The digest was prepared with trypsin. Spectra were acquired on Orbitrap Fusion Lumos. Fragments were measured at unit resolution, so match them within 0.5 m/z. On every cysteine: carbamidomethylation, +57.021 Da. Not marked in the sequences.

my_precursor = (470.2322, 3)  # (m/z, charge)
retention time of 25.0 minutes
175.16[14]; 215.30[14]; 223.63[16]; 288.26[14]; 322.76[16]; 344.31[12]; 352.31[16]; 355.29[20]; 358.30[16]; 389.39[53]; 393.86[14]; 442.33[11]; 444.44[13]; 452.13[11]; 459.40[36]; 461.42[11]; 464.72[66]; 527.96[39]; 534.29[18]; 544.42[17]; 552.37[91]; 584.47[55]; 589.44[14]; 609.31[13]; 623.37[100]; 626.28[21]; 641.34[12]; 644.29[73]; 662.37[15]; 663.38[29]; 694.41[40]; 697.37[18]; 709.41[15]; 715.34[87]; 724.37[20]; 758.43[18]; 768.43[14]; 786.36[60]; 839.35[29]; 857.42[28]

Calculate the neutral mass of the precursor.
1407.675 Da, from (m/z − 1.00728) × 3.

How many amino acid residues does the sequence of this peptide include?
12 residues.

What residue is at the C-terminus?
R, arginine.

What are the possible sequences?
1. QREDDAAAYTLR (confidence 0.99)

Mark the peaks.
* 175.16 = y1+
* 288.26 = y2+
* 322.76 = b5++
* 358.30 = b6++
* 389.39 = y3+
* 393.86 = b7++
* 534.29 = y4-H2O+
* 552.37 = y4+
* 623.37 = y5+
* 626.28 = b5-H2O+
* 644.29 = b5+
* 694.41 = y6+
* 697.37 = b6-H2O+
* 715.34 = b6+
* 786.36 = b7+
* 839.35 = b8-H2O+
* 857.42 = b8+

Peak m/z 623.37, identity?
m/z 623.37 is due to y5+, that is, the last 5 residues (AYTLR), charge 1+.